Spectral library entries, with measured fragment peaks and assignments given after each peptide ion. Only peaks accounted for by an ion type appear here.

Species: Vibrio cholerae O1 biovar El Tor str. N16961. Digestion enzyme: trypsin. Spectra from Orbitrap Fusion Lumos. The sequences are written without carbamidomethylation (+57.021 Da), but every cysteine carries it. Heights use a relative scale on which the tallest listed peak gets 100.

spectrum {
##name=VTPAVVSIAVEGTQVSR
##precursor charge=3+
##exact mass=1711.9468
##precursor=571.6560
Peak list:
101.071 | 4 (imm Q); 102.055 | 7 (imm E); 141.103 | 5 (PA-CO internal); 143.118 | 11 (AV-CO internal); 169.098 | 20 (PA internal); 171.113 | 9 (AV internal); 173.129 | 35 (a2); 175.119 | 10 (y1);
201.124 | 37 (b2); 229.118 | 9 (VE internal); 262.152 | 16 (y2); 268.166 | 32 (PAV internal); 272.162 | 4 (SIA internal); 315.173 | 4 (y6-H2O^2+); 351.205 | 4 (b4-H2O); 361.220 | 15 (y3);
367.235 | 23 (PAVV internal); 369.218 | 5 (b4); 371.231 | 5 (VSIA internal); 450.272 | 11 (b5-H2O); 454.268 | 13 (PAVVS internal); 468.284 | 9 (b5); 489.279 | 13 (y4); 549.342 | 15 (b6-H2O);
567.353 | 16 (b6); 590.327 | 16 (y5); 629.337 | 11 (y6-H2O); 636.378 | 7 (b7-H2O); 647.349 | 100 (y6); 654.387 | 5 (b7); 758.381 | 23 (y7-H2O); 776.391 | 86 (y7);
820.494 | 6 (b9-H2O); 838.506 | 6 (b9); 857.451 | 6 (y8-H2O); 875.460 | 38 (y8); 928.487 | 6 (y9-H2O); 946.498 | 32 (y9); 1059.581 | 6 (y10); 1146.615 | 16 (y11);
1245.686 | 8 (y12)
}
Chance of being right: 0.99

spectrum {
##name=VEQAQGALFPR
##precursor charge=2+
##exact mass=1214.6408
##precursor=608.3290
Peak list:
101.071 | 27 (imm Q); 102.055 | 11 (imm E); 120.081 | 8 (imm F); 175.119 | 18 (y1); 200.103 | 14 (QA internal); 201.124 | 46 (a2); 229.118 | 37 (b2); 240.098 | 14 (EQ-H2O internal);
255.145 | 15 (y2-NH3); 258.110 | 13 (EQ internal); 272.172 | 44 (y2); 328.163 | 7 (QAQ internal); 357.178 | 28 (b3); 419.241 | 32 (y3); 428.214 | 11 (b4); 532.327 | 27 (y4);
599.811 | 10 (p-NH3^2+); 603.362 | 13 (y5); 660.384 | 100 (y6); 771.415 | 14 (y7-NH3); 788.443 | 75 (y7); 859.479 | 95 (y8); 970.513 | 16 (y9-NH3); 987.538 | 65 (y9);
1116.577 | 7 (y10)
}
Chance of being right: 0.99

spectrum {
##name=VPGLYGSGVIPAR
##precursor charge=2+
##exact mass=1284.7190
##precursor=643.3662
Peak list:
136.076 | 26 (imm Y); 169.134 | 14 (a2); 175.119 | 24 (y1); 197.129 | 13 (b2); 254.150 | 20 (b3); 268.166 | 41 (PGL internal); 326.183 | 10 (y3-NH3); 339.240 | 25 (a4);
343.209 | 25 (y3); 367.233 | 9 (b4); 431.231 | 14 (PGLY internal); 456.293 | 11 (y4); 593.834 | 59 (y12^2+); 612.382 | 19 (y6); 699.415 | 22 (y7); 756.437 | 86 (y8);
919.501 | 100 (y9); 1032.590 | 15 (y10); 1089.606 | 61 (y11); 1186.662 | 10 (y12)
}
Chance of being right: 0.99

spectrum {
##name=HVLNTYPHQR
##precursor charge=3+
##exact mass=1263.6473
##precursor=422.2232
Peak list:
101.071 | 7 (imm Q); 110.072 | 58 (imm H); 136.076 | 94 (imm Y); 175.118 | 32 (y1); 200.139 | 8 (LN-CO internal); 209.140 | 22 (a2); 228.134 | 10 (LN internal); 235.119 | 14 (PH internal);
237.135 | 21 (b2); 269.150 | 17 (y4^2+); 303.176 | 11 (y2); 364.690 | 10 (b6^2+); 440.236 | 24 (y3); 464.262 | 21 (b4); 537.290 | 100 (y4); 547.296 | 20 (b5-H2O);
565.311 | 14 (b5)
}
Chance of being right: 0.99

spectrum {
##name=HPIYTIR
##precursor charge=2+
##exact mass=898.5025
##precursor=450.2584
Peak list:
110.072 | 100 (imm H); 136.076 | 62 (imm Y); 158.092 | 8 (y1-NH3); 175.119 | 51 (y1); 235.117 | 17 (b2); 288.203 | 7 (y2); 330.190 | 8 (b3-H2O); 381.729 | 7 (y6^2+);
441.253 | 40 (p-H2O^2+); 552.317 | 34 (y4); 762.452 | 73 (y6)
}
Chance of being right: 0.95

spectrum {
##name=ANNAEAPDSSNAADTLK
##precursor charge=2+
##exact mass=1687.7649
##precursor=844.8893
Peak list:
147.113 | 2 (y1); 158.093 | 4 (a2); 169.061 | 5 (b2-NH3); 186.088 | 24 (b2); 229.094 | 6 (NN internal); 283.104 | 9 (b3-NH3); 300.130 | 20 (b3); 315.130 | 6 (NAE internal);
343.173 | 4 (a4); 354.141 | 7 (b4-NH3); 361.245 | 4 (y3); 371.167 | 13 (b4); 386.166 | 4 (NAEA internal); 429.173 | 3 (NNAE internal); 476.272 | 6 (y4); 482.200 | 3 (b5-H2O);
483.184 | 10 (b5-NH3); 500.211 | 6 (b5); 501.198 | 3 (PDSSN internal); 547.310 | 7 (y5); 553.239 | 3 (b6-H2O); 554.220 | 7 (b6-NH3); 559.770 | 4 (y11^2+); 571.247 | 3 (b6);
572.231 | 5 (PDSSNA internal); 618.348 | 6 (y6); 732.388 | 4 (y7); 819.422 | 6 (y8); 906.452 | 15 (y9); 1021.483 | 6 (y10); 1100.520 | 8 (y11-H2O); 1118.533 | 100 (y11);
1171.554 | 3 (y12-H2O); 1189.570 | 36 (y12); 1300.608 | 5 (y13-H2O); 1318.614 | 15 (y13); 1389.649 | 5 (y14)
}
Chance of being right: 0.99